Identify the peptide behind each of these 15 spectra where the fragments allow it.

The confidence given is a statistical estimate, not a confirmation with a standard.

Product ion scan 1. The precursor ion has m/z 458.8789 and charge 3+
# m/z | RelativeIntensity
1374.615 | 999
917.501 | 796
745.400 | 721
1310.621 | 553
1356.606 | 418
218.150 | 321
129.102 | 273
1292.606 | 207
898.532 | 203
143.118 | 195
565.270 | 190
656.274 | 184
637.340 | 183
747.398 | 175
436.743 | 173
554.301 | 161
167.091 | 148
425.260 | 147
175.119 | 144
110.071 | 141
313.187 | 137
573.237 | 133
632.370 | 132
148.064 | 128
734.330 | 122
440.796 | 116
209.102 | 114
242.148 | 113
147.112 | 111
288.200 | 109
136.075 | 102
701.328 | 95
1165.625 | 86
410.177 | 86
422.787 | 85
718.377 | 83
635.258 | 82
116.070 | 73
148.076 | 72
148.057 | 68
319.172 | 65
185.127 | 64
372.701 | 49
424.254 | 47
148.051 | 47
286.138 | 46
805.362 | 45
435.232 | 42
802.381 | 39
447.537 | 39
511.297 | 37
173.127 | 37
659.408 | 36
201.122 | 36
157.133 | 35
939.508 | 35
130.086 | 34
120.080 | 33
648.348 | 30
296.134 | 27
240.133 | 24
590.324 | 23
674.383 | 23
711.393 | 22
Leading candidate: H[+57.0215]TNYTM[+15.9949]EHIR, probability 0.25 / [+57.0215]-HTNYTM[+15.9949]EHIR, probability 0.20 / [+57.0215]-HTNYTM[+15.9949]EHLR, probability 0.20 / other, probability 0.35
Explained peaks for the first candidate:
* 110.071 = imm H
* 136.075 = imm Y
* 167.091 = a1
* 175.119 = y1
* 288.200 = y2
* 296.134 = b2
* 410.177 = b3
* 425.260 = y3
* 554.301 = y4
* 573.237 = b4
* 637.340 = y5-CH4SO
* 656.274 = b5-H2O
* 701.328 = y5
* 802.381 = y6
* 1374.615 = prec

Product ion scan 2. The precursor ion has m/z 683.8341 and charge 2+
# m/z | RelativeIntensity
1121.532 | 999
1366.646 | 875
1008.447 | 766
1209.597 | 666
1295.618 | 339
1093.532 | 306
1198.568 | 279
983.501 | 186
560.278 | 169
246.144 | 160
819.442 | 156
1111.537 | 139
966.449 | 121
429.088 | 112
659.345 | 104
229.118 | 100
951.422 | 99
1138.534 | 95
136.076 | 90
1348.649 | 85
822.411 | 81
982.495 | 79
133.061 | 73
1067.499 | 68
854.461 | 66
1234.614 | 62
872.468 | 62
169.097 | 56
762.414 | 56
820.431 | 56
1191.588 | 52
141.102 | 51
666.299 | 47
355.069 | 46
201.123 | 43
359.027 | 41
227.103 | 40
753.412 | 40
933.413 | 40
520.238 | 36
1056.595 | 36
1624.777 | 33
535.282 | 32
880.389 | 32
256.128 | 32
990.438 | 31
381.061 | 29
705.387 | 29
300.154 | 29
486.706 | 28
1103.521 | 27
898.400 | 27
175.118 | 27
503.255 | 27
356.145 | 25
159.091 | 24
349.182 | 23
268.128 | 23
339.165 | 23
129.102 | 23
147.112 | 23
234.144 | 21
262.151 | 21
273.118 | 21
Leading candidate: APST[+27.9949]YGGGLSVSSR, probability 0.90
Matched intensity: 21%
Explained peaks:
* 136.076 = imm Y
* 141.102 = a2
* 169.097 = b2
* 175.118 = y1
* 256.128 = b3
* 262.151 = y2
* 349.182 = y3
* 535.282 = y5
* 705.387 = y7
* 762.414 = y8
* 982.495 = y10
* 1093.532 = y11-H2O
* 1111.537 = y11
* 1198.568 = y12
* 1295.618 = y13

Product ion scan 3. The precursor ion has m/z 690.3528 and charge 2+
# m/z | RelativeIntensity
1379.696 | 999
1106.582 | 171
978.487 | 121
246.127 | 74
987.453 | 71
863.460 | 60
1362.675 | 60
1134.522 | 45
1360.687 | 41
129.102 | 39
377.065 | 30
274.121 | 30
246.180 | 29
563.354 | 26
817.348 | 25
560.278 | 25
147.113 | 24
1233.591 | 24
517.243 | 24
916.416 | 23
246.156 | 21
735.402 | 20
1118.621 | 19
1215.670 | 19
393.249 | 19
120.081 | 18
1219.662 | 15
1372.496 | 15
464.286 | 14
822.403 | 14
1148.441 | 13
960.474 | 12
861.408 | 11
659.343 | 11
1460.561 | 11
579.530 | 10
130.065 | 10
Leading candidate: C[+57.0215]IAGKDLPEGAVK + a sodium ion in place of a proton (+21.982 Da) (site open), probability 0.40 / other, probability 0.60
Explained peaks:
* 129.102 = y1-H2O
* 147.113 = y1
* 246.127 = a2
* 246.180 = y2
* 274.121 = b2
* 735.402 = y7
* 1106.582 = y11
* 1134.522 = b11
* 1219.662 = y12
* 1233.591 = b12
* 1379.696 = prec

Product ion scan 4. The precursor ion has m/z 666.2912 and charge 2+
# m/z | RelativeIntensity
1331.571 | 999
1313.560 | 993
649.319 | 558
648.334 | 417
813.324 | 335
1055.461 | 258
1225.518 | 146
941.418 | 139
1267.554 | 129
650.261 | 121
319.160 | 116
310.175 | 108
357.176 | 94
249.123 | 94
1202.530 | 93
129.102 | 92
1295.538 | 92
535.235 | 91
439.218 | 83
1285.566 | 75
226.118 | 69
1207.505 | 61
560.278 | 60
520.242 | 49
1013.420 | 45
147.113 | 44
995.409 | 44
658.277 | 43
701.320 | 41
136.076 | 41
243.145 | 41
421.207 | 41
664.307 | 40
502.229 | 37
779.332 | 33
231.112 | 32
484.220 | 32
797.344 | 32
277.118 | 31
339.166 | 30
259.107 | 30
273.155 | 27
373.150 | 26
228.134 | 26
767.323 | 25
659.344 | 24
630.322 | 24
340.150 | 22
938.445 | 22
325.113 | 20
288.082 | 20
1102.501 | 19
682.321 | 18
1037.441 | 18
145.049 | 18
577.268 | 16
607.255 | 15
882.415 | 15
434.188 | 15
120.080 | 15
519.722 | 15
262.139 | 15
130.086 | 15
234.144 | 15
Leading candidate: EFNKYDTDGS[+27.9949]K, probability 0.90
Matched intensity: 45%
Explained peaks:
* 120.080 = imm F
* 129.102 = y1-H2O
* 130.086 = y1-NH3
* 136.076 = imm Y
* 147.113 = y1
* 249.123 = a2
* 259.107 = b2-H2O
* 262.139 = y2
* 277.118 = b2
* 288.082 = internal-DGS[+27.9949]
* 319.160 = y3
* 373.150 = b3-H2O
* 434.188 = y4
* 502.229 = b4-NH3
* 519.722 = y9-NH3++
* 535.235 = y5
* 650.261 = y6
* 664.307 = b5-H2O
* 682.321 = b5
* 779.332 = b6-H2O
* 797.344 = b6
* 813.324 = y7
* 941.418 = y8
* 995.409 = b8-H2O
* 1013.420 = b8
* 1037.441 = y9-H2O
* 1055.461 = y9
* 1202.530 = y10
* 1331.571 = prec

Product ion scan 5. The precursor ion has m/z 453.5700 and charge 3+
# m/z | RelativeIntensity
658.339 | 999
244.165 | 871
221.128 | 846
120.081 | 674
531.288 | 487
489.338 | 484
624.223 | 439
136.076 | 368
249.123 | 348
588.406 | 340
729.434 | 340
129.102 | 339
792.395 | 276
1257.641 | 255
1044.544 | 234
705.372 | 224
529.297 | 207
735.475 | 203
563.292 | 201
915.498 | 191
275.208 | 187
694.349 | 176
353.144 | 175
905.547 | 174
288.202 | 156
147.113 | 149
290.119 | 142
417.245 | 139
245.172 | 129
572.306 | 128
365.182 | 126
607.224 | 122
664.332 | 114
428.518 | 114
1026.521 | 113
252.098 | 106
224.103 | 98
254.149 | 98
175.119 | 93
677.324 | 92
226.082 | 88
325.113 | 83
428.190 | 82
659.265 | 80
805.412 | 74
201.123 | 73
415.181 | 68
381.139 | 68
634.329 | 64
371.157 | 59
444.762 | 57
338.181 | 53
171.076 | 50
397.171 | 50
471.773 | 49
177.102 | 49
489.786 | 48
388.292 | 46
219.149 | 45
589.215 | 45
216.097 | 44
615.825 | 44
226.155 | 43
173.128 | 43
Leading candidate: TAAENDFVTLKK plus a sodium ion in place of a proton (+21.982 Da), site not determined, probability 0.90
Explained peaks:
* 120.081 = imm F
* 129.102 = y1-H2O
* 147.113 = y1
* 245.172 = y4++
* 275.208 = y2
* 388.292 = y3
* 417.245 = y7-NH3++
* 489.338 = y4
* 588.406 = y5
* 624.223 = b6
* 735.475 = y6
* 1257.641 = y11

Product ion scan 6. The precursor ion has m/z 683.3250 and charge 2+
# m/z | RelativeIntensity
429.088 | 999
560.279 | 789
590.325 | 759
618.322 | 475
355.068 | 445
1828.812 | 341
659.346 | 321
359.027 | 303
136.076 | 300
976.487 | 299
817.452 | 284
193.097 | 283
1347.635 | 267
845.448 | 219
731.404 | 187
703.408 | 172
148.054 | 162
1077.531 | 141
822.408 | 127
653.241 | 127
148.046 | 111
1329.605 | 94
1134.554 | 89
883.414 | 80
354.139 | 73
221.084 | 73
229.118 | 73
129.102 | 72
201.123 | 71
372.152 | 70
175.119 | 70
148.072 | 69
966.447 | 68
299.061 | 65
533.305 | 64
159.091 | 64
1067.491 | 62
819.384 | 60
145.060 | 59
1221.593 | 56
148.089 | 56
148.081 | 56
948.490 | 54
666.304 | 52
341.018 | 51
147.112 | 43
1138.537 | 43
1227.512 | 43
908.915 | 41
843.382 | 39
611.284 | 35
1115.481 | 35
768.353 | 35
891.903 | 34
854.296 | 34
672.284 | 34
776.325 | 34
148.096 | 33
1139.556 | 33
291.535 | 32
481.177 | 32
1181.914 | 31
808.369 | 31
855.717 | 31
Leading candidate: not identified

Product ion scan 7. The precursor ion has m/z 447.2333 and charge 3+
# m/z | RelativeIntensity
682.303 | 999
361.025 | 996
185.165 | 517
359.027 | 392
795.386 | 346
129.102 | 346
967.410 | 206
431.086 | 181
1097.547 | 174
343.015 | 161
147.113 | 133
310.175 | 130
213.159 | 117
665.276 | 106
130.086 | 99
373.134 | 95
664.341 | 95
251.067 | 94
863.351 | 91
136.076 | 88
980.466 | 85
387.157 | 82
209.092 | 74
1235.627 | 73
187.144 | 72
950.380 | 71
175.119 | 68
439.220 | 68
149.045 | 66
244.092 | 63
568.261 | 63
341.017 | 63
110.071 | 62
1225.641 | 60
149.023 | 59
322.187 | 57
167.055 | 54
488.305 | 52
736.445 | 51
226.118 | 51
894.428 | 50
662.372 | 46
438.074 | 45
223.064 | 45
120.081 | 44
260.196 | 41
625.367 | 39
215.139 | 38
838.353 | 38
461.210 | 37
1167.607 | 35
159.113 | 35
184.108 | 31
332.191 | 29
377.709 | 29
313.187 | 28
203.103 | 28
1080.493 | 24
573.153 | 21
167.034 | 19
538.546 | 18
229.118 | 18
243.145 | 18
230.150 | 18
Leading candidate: NKVS[+27.9949]EEHDILK, probability 0.85 / other, probability 0.15
Matched intensity: 21%
Explained peaks:
* 110.071 = imm H
* 129.102 = y1-H2O
* 130.086 = y1-NH3
* 147.113 = y1
* 187.144 = y3++
* 226.118 = b2-NH3
* 243.145 = b2
* 260.196 = y2
* 313.187 = y5++
* 377.709 = y6++
* 488.305 = y4
* 625.367 = y5
* 950.380 = b8-NH3
* 967.410 = b8
* 980.466 = y8-H2O
* 1080.493 = b9
* 1097.547 = y9
* 1225.641 = y10

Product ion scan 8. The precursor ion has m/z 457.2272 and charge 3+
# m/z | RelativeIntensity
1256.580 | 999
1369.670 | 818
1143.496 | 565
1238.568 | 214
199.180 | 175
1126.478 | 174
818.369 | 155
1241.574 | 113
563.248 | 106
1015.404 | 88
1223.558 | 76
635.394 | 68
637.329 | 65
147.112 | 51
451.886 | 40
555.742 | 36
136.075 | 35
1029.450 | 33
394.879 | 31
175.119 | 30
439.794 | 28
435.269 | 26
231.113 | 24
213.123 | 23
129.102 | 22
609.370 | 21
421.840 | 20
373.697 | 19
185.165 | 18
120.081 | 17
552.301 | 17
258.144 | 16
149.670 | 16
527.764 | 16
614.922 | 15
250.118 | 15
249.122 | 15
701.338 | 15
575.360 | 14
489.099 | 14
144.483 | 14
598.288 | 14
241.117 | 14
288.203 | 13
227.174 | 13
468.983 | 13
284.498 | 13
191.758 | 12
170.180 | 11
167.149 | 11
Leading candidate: ILNVPQDLYEK plus a calcium ion in place of two protons (+37.947 Da), site not determined, probability 0.90
Explained peaks:
* 129.102 = y1-H2O
* 136.075 = imm Y
* 147.112 = y1
* 199.180 = a2
* 227.174 = b2
* 258.144 = y2-H2O
* 552.301 = y4
* 563.248 = y9-H2O++
* 818.369 = b7
* 1029.450 = y8
* 1126.478 = y9-NH3
* 1143.496 = y9
* 1223.558 = b10
* 1238.568 = y10-H2O
* 1256.580 = y10
* 1369.670 = prec

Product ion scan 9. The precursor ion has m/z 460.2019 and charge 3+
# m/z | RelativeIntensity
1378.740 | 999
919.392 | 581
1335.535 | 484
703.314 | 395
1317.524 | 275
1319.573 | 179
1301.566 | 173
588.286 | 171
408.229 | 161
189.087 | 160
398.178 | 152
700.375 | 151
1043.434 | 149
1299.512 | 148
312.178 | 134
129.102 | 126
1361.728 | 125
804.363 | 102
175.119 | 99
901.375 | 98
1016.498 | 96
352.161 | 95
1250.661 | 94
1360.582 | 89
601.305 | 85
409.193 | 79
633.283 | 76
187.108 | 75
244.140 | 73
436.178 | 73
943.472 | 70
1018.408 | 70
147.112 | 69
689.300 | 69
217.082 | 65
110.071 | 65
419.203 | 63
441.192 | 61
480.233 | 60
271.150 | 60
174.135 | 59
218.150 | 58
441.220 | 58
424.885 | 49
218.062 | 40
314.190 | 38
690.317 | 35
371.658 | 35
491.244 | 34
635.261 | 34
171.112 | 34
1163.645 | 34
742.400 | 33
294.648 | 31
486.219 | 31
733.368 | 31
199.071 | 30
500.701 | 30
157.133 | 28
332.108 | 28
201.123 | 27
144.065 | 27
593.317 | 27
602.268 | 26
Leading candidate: KNHEEEMASM[+15.9949]R at M+1, probability 0.25 / other, probability 0.75
Explained peaks:
* 110.071 = imm H
* 175.119 = y1
* 409.193 = y3
* 480.233 = y4
* 491.244 = b4-H2O
* 689.300 = prec++

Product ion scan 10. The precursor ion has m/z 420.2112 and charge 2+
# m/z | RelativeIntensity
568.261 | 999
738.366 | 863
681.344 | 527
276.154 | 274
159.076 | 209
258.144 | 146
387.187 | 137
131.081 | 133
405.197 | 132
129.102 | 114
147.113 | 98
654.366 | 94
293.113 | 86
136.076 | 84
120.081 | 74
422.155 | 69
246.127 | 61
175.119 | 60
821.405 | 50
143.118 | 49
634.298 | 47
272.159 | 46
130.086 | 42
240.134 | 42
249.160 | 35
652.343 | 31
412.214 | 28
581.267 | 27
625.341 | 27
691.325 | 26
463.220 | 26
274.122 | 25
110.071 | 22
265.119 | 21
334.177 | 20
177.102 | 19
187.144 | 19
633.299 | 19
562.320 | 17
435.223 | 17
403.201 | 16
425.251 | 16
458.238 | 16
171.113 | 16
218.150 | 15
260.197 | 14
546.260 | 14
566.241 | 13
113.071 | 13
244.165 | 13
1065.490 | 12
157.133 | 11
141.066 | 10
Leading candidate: TVAYT[+27.9949]EK, probability 0.90
Matched intensity: 65%
Explained peaks:
* 129.102 = y1-H2O
* 130.086 = y1-NH3
* 136.076 = imm Y
* 143.118 = internal-VA-CO
* 147.113 = y1
* 171.113 = internal-VA
* 244.165 = a3
* 258.144 = y2-H2O
* 265.119 = internal-YT[+27.9949]-CO
* 272.159 = b3
* 276.154 = y2
* 293.113 = internal-YT[+27.9949]
* 334.177 = internal-VAY
* 387.187 = y3-H2O
* 405.197 = y3
* 422.155 = internal-YT[+27.9949]E
* 435.223 = b4
* 463.220 = internal-VAYT[+27.9949]
* 546.260 = b5-H2O
* 568.261 = y4
* 738.366 = y6

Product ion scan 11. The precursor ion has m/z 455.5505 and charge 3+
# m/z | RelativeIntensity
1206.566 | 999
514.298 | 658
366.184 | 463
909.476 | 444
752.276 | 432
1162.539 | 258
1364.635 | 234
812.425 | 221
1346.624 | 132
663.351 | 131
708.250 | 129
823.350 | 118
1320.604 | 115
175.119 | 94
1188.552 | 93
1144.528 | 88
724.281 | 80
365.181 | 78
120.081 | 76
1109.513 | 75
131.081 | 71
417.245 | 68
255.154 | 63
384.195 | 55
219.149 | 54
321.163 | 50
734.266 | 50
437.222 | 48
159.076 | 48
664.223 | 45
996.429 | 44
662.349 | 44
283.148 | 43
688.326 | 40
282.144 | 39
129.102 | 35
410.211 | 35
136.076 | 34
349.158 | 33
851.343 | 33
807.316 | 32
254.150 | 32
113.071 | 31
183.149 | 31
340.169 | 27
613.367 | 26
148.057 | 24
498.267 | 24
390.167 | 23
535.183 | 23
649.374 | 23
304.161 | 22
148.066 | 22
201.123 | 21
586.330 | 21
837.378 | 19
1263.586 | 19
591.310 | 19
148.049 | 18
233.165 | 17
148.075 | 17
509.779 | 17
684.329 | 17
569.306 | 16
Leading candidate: GTPLDTEVPLER + a calcium ion in place of two protons (+37.947 Da) (site open), probability 0.90
Explained peaks:
* 131.081 = a2
* 159.076 = b2
* 175.119 = y1
* 304.161 = y2
* 417.245 = y3
* 514.298 = y4
* 613.367 = y5
* 724.281 = a7
* 734.266 = b7-H2O
* 752.276 = b7
* 823.350 = a8
* 851.343 = b8
* 996.429 = y8
* 1109.513 = y9
* 1188.552 = y10-H2O
* 1206.566 = y10
* 1364.635 = prec

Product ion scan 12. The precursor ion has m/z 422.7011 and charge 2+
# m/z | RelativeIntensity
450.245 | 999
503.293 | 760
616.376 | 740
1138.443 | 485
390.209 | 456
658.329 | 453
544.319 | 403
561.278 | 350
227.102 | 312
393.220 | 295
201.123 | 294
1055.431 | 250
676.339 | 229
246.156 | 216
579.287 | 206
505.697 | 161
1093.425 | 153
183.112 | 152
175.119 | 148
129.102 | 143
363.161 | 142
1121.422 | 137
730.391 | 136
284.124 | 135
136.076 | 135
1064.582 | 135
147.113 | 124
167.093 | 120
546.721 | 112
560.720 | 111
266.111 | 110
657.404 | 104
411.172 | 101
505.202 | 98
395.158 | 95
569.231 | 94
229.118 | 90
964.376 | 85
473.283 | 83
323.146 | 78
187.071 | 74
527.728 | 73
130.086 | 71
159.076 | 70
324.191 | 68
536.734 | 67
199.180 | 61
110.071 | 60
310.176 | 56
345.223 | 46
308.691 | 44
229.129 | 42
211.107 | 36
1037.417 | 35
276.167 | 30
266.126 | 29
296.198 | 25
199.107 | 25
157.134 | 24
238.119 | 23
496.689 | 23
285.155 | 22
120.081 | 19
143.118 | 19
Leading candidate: EGPE[-18.0106]GFAR, probability 0.85 / other, probability 0.15
Matched intensity: 29%
Explained peaks:
* 120.081 = imm F
* 159.076 = a2
* 175.119 = y1
* 187.071 = b2
* 229.129 = y2-NH3
* 246.156 = y2
* 266.111 = b3-H2O
* 284.124 = b3
* 393.220 = y3
* 395.158 = b4
* 450.245 = y4
* 561.278 = y5
* 658.329 = y6

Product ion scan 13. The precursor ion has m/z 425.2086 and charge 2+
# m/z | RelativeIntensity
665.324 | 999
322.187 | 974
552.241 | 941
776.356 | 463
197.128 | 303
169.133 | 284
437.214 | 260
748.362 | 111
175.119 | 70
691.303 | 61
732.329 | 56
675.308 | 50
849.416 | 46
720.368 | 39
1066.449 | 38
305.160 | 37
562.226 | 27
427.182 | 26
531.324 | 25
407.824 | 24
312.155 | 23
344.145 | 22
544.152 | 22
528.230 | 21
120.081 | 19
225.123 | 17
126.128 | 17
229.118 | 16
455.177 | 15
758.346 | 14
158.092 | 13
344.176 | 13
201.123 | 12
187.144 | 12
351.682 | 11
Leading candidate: ESDLT[-18.0106]FR, probability 0.40 / ESD[-18.0106]LTFR, probability 0.20 / ES[-18.0106]DLTFR, probability 0.15 / E[-18.0106]SDLTFR, probability 0.10
Too few site-determining ions to place the modification firmly.
Explained peaks for the first candidate:
* 120.081 = imm F
* 158.092 = y1-NH3
* 175.119 = y1
* 305.160 = y2-NH3
* 312.155 = internal-DLT[-18.0106]
* 322.187 = y2
* 351.682 = y6-H2O++
* 427.182 = b4-H2O
* 528.230 = b5
* 720.368 = y6
* 849.416 = prec

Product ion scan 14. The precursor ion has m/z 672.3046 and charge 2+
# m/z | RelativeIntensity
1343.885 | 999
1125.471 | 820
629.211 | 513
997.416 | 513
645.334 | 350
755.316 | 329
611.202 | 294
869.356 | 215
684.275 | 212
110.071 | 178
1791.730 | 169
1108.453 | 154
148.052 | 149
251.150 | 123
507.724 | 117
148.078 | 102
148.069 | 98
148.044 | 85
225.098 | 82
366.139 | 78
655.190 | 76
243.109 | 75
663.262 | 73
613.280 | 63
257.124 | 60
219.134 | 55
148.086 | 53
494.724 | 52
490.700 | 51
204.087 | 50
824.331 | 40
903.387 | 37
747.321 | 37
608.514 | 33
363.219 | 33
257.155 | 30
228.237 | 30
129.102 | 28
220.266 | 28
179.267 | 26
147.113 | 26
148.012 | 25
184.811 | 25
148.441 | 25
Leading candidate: IHSDC[+57.0215]AANQQVT, probability 0.99
Matched intensity: 43%
Explained peaks:
* 110.071 = imm H
* 219.134 = y2
* 225.098 = internal-HS
* 243.109 = internal-NQ
* 251.150 = b2
* 257.124 = internal-QQ
* 490.700 = b9-NH3++
* 684.275 = b6
* 755.316 = b7
* 869.356 = b8
* 997.416 = b9
* 1108.453 = b10-NH3
* 1125.471 = b10

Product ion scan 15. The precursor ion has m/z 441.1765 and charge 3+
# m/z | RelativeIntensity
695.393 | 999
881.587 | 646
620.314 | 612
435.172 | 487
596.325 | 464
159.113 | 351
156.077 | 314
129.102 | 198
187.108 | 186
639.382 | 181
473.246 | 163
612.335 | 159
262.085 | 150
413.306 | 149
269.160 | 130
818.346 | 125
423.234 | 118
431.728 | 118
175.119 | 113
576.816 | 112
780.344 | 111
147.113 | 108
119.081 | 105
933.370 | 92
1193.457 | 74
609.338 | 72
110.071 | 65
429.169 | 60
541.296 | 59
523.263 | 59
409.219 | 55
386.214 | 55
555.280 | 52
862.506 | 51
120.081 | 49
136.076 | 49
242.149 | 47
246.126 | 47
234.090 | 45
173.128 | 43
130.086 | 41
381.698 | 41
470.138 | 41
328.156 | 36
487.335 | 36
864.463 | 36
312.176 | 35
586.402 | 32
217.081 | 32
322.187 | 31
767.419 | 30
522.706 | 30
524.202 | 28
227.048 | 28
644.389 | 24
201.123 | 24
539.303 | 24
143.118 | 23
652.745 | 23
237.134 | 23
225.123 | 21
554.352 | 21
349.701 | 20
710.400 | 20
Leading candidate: QMEDEKNSFR, carrying a calcium ion in place of two protons (+37.947 Da) at an undetermined site, probability 0.40 / other, probability 0.60
Explained peaks:
* 120.081 = imm F
* 175.119 = y1
* 322.187 = y2
* 409.219 = y3
* 435.172 = prec-H2O+++
* 522.706 = y8-H2O++
* 523.263 = y4
* 818.346 = y6
* 933.370 = y7
* 1193.457 = y9

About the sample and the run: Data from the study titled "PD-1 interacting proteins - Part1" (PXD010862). Species of origin: Mus musculus. Short-term expanded CD4+ T cells were lysed in n-dodecyl-β-maltoside buffer. Affinity purification was on Strep-Tactin beads with D-biotin elution, then tryptic digestion. Analysis was on an Orbitrap Fusion Lumos using DDA HCD for the spectral library and SWATH-MS for quantification. The protein sample was treated with trypsin for digestion. The instrument in this experiment was Orbitrap Fusion Lumos. These are deconvoluted peaks, so an ion of higher charge, the precursor included, can appear at its 1+ m/z.